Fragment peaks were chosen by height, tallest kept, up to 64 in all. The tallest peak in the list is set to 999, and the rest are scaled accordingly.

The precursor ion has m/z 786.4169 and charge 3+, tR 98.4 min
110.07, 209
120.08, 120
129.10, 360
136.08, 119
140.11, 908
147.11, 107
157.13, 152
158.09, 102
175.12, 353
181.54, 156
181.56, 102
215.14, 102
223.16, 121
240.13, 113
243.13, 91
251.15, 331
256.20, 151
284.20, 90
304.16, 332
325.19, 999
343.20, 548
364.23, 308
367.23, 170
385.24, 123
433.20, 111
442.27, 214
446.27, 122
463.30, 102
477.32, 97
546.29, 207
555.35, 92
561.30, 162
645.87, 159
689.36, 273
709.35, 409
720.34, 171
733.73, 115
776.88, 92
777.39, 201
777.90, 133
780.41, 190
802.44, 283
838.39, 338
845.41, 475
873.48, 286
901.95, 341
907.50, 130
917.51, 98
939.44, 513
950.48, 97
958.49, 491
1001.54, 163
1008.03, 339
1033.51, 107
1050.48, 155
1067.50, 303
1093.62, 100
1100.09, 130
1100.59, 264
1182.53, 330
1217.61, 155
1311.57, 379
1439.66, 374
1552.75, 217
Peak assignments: y1 +R 175.12; y2 +E 304.16; y3 +E 433.20; y4 +L 546.29; y5 +Y 709.35; y6 +E 838.39; y7 +T 939.44; y8 +Q 1067.50; y9 +D 1182.53; y10 +E 1311.57; y11 +K 1439.66; y11(2+) 720.34; y12 +L 1552.75; y12(2+) 776.88; y13(2+) +H 845.41; y14(2+) +L 901.95; y15(2+) +I 958.49; y16(2+) +V 1008.03; y17(2+) +K[Propionyl] 1100.09; y17(3+) 733.73; b3 +GTK[Propionyl] 343.20; b4 +V 442.27; b5 +I 555.35; b11(2+) 645.87; y1-NH3 158.09; y8-NH3 1050.48; b3-H2O 325.19; parent-H2O(3+) 780.41; int. LE-CO 215.14; int. LH-CO 223.16; int. LE 243.13; int. LH 251.15; int. K[Propionyl]V-CO 256.20; int. K[Propionyl]V 284.20; int. ILH 364.23; int. TK[Propionyl]V-H2O 367.23; int. TK[Propionyl]V 385.24; int. VILH 463.30; int. ILHL 477.32; H immonium 110.07; Y immonium 136.08; y17(2+) M+1 1100.59
Suggested sequence: GTK[Propionyl]VILHLKEDQTEYLEER
Reliability: 0.90
Formula: C104H169N27O35 | Precursor mass error: +0.6 ppm | Share of listed intensity explained: 71% | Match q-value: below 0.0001 | Order not shown by the fragments: G1-T2

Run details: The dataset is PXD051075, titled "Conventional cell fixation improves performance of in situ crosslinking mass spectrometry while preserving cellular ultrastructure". The study covers Escherichia coli and Homo sapiens. Enzyme: trypsin. The instrument in this experiment was Orbitrap Eclipse; ions were fragmented by HCD.